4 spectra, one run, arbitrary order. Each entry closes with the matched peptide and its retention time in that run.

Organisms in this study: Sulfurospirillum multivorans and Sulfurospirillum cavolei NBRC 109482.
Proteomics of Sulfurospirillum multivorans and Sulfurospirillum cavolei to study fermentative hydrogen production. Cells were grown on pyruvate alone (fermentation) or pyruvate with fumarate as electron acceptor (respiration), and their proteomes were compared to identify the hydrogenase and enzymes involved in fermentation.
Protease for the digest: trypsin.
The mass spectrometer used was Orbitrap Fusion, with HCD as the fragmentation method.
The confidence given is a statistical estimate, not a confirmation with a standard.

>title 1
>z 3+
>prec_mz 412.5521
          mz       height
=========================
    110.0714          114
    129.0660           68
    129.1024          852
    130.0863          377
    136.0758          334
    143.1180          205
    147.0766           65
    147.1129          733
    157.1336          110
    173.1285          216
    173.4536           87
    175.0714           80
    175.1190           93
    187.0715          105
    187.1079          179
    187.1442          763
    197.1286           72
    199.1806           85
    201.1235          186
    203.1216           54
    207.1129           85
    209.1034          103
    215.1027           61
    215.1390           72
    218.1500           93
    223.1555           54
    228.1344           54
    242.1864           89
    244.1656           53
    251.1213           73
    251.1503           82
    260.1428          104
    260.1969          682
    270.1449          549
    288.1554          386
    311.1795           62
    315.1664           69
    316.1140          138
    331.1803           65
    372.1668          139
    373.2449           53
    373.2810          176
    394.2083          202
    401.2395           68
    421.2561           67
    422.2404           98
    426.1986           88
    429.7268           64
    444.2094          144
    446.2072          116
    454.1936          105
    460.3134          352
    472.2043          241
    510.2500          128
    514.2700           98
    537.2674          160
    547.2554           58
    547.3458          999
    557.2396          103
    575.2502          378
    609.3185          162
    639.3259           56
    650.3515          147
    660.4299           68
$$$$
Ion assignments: 147.1129 [y1] | 218.1500 [y2] | 422.2404 [y4] | 537.2674 [y5] | 650.3515 [y6] | 394.2083 [y7++] | 429.7268 [y8++] | 215.1390 [b2] | 129.1024 [y1-H2O] | 130.0863 [y1-NH3] | 201.1235 [y2-NH3] | 197.1286 [b2-H2O] | 187.1442 [a2] | 372.1668 [internal YAH] | 110.0714 [Imm-H] | 136.0758 [Imm-Y]
Potential peptides: {"TLYAHLN(+0.98)GFAK": "99%"}
RT (min): 41.5

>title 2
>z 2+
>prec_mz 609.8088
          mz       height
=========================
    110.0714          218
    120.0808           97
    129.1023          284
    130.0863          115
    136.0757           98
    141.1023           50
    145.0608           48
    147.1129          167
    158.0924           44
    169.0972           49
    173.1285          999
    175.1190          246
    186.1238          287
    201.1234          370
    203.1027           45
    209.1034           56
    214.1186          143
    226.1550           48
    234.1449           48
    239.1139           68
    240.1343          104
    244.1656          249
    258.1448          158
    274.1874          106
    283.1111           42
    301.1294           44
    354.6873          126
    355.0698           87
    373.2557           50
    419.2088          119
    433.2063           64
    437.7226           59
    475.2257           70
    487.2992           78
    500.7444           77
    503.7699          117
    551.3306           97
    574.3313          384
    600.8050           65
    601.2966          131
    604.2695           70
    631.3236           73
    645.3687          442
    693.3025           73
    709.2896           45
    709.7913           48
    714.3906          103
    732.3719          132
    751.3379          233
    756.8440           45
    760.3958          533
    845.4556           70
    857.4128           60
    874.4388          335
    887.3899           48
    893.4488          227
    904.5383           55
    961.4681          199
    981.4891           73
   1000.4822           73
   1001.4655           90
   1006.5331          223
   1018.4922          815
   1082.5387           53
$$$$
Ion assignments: 175.1190 [y1] | 274.1874 [y2] | 373.2557 [y3] | 487.2992 [y4] | 574.3313 [y5] | 645.3687 [y6] | 760.3958 [y7] | 874.4388 [y8] | 437.7226 [y8++] | 961.4681 [y9] | 1018.4922 [y10] | 201.1234 [b2] | 258.1448 [b3] | 158.0924 [y1-NH3] | 857.4128 [y8-NH3] | 1000.4822 [y10-H2O] | 1001.4655 [y10-NH3] | 500.7444 [y10-H2O++] | 240.1343 [b3-H2O] | 173.1285 [a2] | 600.8050 [precursor-H2O++] | 601.2966 [precursor-NH3++] | 145.0608 [internal GS] | 186.1238 [internal NV-CO] | 214.1186 [internal NV]
Potential peptides: {"SLGSNN(+0.98)ASNVVR": "99%"}
RT (min): 30.5

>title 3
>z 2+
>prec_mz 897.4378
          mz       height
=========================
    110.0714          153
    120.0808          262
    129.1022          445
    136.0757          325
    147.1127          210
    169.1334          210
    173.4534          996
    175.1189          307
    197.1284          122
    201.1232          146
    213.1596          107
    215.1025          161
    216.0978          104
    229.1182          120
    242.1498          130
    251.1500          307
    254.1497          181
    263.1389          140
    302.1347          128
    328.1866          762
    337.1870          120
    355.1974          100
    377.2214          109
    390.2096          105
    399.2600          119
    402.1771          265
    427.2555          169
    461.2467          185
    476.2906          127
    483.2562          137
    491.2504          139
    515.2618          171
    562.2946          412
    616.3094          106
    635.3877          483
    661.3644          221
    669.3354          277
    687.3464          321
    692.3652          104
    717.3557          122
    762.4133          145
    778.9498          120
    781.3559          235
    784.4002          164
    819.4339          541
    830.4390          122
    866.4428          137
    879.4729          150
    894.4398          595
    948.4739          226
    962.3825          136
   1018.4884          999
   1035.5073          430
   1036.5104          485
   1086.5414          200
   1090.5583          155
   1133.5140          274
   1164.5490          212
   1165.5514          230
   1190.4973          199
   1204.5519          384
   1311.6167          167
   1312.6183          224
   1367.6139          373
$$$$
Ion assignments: 175.1189 [y1] | 390.2096 [y3] | 461.2467 [y4] | 562.2946 [y5] | 661.3644 [y6] | 762.4133 [y7] | 819.4339 [y8] | 948.4739 [y9] | 1035.5073 [y10] | 1164.5490 [y11] | 1311.6167 [y12] | 197.1284 [b2] | 254.1497 [b3] | 355.1974 [b4] | 483.2562 [b5] | 1133.5140 [b11] | 1018.4884 [y10-NH3] | 337.1870 [b4-H2O] | 169.1334 [a2] | 120.0808 [Imm-F] | 1036.5104 [y10 iso1] | 1165.5514 [y11 iso1] | 1312.6183 [y12 iso1]
Potential peptides: {"PVGTQFESEGTVTATNR": "99%"}
RT (min): 56.7

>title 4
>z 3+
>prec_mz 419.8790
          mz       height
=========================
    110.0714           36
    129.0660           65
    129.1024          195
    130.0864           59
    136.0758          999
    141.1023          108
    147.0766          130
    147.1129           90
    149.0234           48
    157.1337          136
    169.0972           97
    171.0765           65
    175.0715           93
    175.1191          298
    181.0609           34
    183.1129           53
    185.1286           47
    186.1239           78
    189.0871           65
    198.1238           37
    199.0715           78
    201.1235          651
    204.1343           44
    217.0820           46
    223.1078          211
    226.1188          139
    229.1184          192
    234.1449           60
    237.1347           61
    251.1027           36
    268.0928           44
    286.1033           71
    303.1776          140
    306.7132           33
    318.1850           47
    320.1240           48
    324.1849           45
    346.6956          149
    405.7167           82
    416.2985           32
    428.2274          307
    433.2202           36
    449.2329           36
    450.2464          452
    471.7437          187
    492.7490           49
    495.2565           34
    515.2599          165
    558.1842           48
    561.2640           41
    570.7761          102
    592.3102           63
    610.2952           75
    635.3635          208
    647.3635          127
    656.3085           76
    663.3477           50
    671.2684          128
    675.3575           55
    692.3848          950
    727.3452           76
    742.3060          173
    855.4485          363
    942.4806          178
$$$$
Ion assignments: 175.1191 [y1] | 303.1776 [y2] | 450.2464 [y3] | 635.3635 [y4] | 318.1850 [y4++] | 692.3848 [y5] | 346.6956 [y5++] | 855.4485 [y6] | 428.2274 [y6++] | 942.4806 [y7] | 471.7437 [y7++] | 515.2599 [y8++] | 229.1184 [b2] | 433.2202 [y3-NH3] | 675.3575 [y5-NH3] | 570.7761 [y9-H2O++] | 201.1235 [a2] | 147.0766 [internal SS-CO] | 175.0715 [internal SS] | 189.0871 [internal ES-CO] | 199.0715 [internal ES-H2O] | 217.0820 [internal ES] | 223.1078 [internal SY-CO] | 251.1027 [internal SY] | 136.0758 [Imm-Y]
Potential peptides: {"VESSYGK(+57.02)FQR": "90%"}
RT (min): 22.0